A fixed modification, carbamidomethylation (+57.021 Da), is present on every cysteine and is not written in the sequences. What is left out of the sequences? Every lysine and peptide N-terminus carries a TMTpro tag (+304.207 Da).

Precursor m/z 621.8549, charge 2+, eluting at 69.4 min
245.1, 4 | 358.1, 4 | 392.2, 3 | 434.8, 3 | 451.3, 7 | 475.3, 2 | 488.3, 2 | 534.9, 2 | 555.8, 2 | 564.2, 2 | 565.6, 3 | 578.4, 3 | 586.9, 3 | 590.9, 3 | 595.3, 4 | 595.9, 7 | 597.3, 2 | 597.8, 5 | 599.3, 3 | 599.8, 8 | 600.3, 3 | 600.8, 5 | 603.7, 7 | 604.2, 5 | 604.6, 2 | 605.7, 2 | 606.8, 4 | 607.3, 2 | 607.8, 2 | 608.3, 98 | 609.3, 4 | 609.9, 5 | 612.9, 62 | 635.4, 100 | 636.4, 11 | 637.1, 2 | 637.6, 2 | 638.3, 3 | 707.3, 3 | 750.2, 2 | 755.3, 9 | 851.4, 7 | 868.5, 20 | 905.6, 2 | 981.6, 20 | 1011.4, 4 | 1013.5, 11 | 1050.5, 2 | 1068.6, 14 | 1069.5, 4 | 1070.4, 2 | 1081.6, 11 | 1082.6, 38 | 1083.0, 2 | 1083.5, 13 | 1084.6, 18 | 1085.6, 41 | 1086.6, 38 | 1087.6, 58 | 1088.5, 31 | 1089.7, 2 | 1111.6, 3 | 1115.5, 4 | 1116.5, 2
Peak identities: 488.3 (y4), 635.4 (y5), 392.2 (b1), 608.3 (b3), 755.3 (b4), 868.5 (b5), 981.6 (b6), 1068.6 (b7), 358.1 (y3-NH3), 475.3 (b2-H2O), 612.9 (precursor-H2O^2), 609.3 (b3 isotope), 636.4 (y5 isotope), 1069.5 (b7 isotope)
Proposed peptide: STDFLLSR [near certain, 99%]
Mods: only the fixed ones; Formula: C49[13C]7H92N12[15N]2O17; Precursor mass error: +1.0 ppm; Cleavages seen: 6 of 7; Source protein: Squalene--hopene cyclase (KY5_7137, A0A291QL30)

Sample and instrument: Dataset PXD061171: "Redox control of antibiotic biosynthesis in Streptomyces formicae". The origin of the sample is Streptomyces formicae. Experimental condition: material: whole-cell biomass; medium: SFM agar; time: 5 days growth. The protease here was trypsin. Mass spectrometer: Orbitrap Eclipse. Fragmentation method: CID. Fragment tolerance: 0.5 m/z.